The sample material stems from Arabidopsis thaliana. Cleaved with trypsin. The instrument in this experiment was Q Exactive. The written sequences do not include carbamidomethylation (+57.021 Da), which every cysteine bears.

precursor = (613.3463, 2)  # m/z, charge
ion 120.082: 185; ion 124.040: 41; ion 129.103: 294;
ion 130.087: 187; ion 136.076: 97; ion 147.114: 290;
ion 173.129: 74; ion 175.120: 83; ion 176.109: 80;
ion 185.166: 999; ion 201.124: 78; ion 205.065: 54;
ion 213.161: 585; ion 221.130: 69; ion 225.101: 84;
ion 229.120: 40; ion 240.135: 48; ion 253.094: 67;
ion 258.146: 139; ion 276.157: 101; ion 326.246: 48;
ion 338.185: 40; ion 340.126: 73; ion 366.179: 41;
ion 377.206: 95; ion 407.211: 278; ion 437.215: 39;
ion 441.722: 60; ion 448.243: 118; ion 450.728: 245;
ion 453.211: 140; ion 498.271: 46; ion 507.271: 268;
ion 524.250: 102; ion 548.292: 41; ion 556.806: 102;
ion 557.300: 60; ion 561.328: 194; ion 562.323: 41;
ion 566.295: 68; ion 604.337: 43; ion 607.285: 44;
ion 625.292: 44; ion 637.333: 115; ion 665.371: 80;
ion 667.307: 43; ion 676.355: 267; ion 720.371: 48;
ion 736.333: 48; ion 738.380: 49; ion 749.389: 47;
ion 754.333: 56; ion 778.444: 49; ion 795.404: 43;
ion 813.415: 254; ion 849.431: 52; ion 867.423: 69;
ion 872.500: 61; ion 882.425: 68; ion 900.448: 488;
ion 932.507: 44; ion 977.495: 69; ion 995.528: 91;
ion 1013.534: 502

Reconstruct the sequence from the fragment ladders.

For precursor m/z 613.3463 and charge 2+: neutral mass 1224.678 Da.

In the y series, reading runs from the C-terminus and begins at water plus a proton (19.018):
y1 147.114: +128.096 = K
y2 276.157: +129.043 = E
y3 377.206: +101.049 = T
y4 448.243: +71.037 = A
y5 561.328: +113.085 = L/I
y6 676.355: +115.027 = D
y7 813.415: +137.060 = H
y8 900.448: +87.033 = S
y9 1013.534: +113.086 = L/I
Remaining mass between the last y ion and MH+: 212.15 = perhaps L/I + V (order unknown)

b ions: N-terminus first, starting mass one proton (1.007):
b2 213.161: +212.154 = perhaps L/I + V (order unknown)
b3 326.246: +113.085 = L/I
b? 665.371: +339.125 = a gap that this step does not resolve
b? 778.444: +113.073 = L/I

Together the steps give {212.154}LSHDLATEK, with each open stretch written as its mass. Any L could be I.

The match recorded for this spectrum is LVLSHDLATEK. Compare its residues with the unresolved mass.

Gap 212.154 -> LV (212.152)
Peptide mass: 1224.671 Da (calculated).

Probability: 99%
Explained peaks: {"147.114": "y1", "276.157": "y2", "377.206": "y3", "448.243": "y4", "561.328": "y5", "676.355": "y6", "813.415": "y7", "407.211": "y7 2+", "900.448": "y8", "450.728": "y8 2+", "1013.534": "y9", "507.271": "y9 2+", "556.806": "y10 2+", "213.161": "b2", "326.246": "b3", "665.371": "b6", "778.444": "b7", "129.103": "y1-H2O", "130.087": "y1-NH3", "258.146": "y2-H2O", "795.404": "y7-H2O", "441.722": "y8-H2O 2+", "995.528": "y9-H2O", "548.292": "y10-NH3 2+", "185.166": "a2", "604.337": "prec-H2O 2+", "173.129": "int(LS-CO)", "201.124": "int(LS)", "225.101": "int(SH)", "229.120": "int(DL)", "253.094": "int(HD)", "338.185": "int(LSH)", "340.126": "int(SHD)", "366.179": "int(HDL)", "437.215": "int(HDLA)", "453.211": "int(LSHD)"}